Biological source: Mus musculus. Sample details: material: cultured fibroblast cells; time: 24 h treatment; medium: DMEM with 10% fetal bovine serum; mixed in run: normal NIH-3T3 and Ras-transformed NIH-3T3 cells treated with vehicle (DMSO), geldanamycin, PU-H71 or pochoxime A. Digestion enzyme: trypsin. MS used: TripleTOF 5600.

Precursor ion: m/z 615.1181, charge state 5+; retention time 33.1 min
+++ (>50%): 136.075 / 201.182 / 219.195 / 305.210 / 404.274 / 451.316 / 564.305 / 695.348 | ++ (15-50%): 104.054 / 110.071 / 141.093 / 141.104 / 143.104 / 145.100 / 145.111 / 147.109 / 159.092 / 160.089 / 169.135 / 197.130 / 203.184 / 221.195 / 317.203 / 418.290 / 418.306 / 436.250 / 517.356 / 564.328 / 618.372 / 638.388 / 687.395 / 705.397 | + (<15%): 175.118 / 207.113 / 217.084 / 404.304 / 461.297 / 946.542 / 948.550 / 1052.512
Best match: [iTRAQ8plex]-MQMLEDEDDLAYAETEK[iTRAQ8plex]K[iTRAQ8plex] (0.90)
PTMs: an iTRAQ 8-plex tag on the N-terminus, an iTRAQ 8-plex tag on K17 and an iTRAQ 8-plex tag on K18
Molecular formula: C111[13C]21H215N30[15N]3O45S2
Calculated monoisotopic mass: 3070.5607 Da
Error: -2.1 ppm
Explained intensity: 30%
Bond coverage: 5 of 17
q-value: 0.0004
Protein match: Cytoplasmic dynein 1 heavy chain 1 (Dync1h1, Q9JHU4)
Protein positions: 4344-4361
Taxon: Mus musculus
Observed mass: 3070.554 Da
Fragment assignments: 451.316 y1, 436.250 b1, 564.305 b2, 695.348 b3, 1052.512 b6, 104.054 immonium M, 136.075 immonium Y, 305.210 cleaved tag